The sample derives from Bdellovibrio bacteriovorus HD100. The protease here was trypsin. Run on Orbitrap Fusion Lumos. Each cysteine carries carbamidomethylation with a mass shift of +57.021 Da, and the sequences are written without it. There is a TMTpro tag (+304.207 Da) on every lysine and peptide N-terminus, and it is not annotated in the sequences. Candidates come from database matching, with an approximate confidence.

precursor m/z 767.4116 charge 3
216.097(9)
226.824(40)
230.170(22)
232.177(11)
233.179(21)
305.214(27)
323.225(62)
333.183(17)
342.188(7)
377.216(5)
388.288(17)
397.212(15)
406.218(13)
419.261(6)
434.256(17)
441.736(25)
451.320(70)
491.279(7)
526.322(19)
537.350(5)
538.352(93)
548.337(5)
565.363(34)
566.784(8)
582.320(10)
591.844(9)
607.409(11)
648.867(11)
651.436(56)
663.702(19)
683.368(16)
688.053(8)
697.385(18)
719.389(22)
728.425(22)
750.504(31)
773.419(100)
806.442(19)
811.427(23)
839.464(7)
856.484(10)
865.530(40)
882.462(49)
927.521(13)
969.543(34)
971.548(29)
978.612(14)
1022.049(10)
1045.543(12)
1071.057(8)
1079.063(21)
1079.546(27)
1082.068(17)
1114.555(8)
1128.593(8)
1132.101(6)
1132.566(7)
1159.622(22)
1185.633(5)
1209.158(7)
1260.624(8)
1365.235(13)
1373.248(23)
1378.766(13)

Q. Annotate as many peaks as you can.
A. 451.32 -> y1, 565.36 -> y2, 728.43 -> y3, 856.48 -> y4, 927.52 -> y5, 419.26 -> b1, 582.32 -> b2, 683.37 -> b3, 811.43 -> b4, 882.46 -> b5, 1132.57 -> b7, 1260.62 -> b8, 548.34 -> y2-NH3, 839.46 -> y4-NH3, 1114.56 -> b7-H2O, 305.21 -> intact tag

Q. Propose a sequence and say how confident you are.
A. NYTQAYSQIAQYNK 0.99

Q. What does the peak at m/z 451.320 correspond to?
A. m/z 451.320 represents y1, namely the last residue (K), charge 1+.